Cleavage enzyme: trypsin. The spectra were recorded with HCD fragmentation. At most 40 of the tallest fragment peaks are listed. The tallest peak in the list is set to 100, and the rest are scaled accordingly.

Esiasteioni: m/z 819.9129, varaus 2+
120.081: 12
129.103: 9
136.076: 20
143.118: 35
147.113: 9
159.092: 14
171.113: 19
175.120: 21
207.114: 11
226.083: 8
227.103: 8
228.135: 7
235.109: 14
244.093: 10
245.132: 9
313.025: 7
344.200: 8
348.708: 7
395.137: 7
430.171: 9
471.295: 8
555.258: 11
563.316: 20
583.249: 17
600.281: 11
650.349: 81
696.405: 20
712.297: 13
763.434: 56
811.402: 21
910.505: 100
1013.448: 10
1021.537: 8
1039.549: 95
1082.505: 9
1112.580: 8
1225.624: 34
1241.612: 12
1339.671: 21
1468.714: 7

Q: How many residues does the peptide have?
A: Residue count: 14.

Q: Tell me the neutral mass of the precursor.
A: It is 1637.811 Da, since (m/z − 1.00728) × 2 gives that value.

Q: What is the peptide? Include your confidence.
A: GIENWEFISSTTVR
Match probability: 99%

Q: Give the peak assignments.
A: 175.120 [y1 +R] | 563.316 [y5] | 650.349 [y6 +S] | 763.434 [y7 +I] | 910.505 [y8 +F] | 1039.549 [y9 +E] | 1225.624 [y10 +W] | 1339.671 [y11 +N] | 1468.714 [y12 +E] | 171.113 [b2 +GI] | 600.281 [b5 +ENW] | 1021.537 [y9-H2O] | 583.249 [b5-NH3] | 712.297 [b6-NH3] | 143.118 [a2] | 811.402 [precursor-NH3^2] | 226.083 [int EN-H2O] | 244.093 [int EN] | 430.171 [int ENW] | 120.081 [F immonium] | 159.092 [W immonium]

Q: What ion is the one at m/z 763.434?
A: The peak at m/z 763.434 is assigned to y7, which represents the last 7 residues (ISSTTVR), charge 1+.

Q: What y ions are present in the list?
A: y1, y5, y6, y7, y8, y9, y10, y11 and y12.